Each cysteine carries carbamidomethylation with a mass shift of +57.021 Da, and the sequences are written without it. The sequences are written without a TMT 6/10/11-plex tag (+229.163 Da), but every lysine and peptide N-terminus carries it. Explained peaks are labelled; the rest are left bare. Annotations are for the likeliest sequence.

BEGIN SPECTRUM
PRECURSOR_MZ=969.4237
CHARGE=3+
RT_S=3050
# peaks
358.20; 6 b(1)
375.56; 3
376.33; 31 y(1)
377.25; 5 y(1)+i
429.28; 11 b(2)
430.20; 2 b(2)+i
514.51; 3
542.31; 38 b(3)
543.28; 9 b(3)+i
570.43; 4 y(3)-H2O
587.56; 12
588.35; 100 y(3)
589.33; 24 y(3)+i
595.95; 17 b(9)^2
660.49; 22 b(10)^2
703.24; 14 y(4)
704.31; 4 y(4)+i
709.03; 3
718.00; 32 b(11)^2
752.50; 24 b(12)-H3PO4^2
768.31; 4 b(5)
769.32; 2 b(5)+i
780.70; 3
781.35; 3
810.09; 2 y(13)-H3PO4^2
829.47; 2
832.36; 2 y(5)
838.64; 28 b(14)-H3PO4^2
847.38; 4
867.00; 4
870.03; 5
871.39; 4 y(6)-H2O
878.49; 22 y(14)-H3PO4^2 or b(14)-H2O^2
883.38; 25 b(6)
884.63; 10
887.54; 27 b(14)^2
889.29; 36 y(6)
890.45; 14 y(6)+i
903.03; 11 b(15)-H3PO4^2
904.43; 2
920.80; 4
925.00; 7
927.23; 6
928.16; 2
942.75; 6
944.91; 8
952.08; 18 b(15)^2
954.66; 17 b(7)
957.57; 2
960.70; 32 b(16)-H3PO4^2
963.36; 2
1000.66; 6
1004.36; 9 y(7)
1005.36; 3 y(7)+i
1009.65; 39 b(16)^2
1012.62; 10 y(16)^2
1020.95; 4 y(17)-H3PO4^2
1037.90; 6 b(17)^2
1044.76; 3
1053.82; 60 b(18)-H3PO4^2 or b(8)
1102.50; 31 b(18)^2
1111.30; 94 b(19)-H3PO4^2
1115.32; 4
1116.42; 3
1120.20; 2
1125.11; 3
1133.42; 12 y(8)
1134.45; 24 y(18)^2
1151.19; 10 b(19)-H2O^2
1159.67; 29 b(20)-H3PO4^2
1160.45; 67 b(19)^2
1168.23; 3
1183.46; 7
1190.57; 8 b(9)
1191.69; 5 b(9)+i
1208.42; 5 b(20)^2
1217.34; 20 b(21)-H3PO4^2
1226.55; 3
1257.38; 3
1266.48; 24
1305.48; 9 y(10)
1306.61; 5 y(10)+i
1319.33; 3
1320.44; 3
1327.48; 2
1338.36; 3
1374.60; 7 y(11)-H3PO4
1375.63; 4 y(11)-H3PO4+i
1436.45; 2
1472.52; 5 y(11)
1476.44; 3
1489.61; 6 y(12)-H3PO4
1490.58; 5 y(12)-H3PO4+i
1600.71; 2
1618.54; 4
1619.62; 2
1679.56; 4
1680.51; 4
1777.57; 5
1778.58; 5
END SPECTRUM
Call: QAIPEDAVHEDS[Phospho]GDEDGEDPDK
Conf.: almost certain
Modified residues: phosphorylation on S12
Calculated monoisotopic mass: 2905.2544 Da
Precursor error: -1.8 ppm
Explained intensity: 85%
Precursor neutral mass: 2905.249 Da
Specificity: one end was not made by the enzyme

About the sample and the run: This sample is of Homo sapiens origin. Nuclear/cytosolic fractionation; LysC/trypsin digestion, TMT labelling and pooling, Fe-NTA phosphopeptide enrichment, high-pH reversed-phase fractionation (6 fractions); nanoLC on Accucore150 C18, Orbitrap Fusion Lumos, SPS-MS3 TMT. Digested with trypsin. These are CID spectra acquired on Orbitrap Fusion Lumos. The fragment scans are low resolution (about ±0.5 m/z).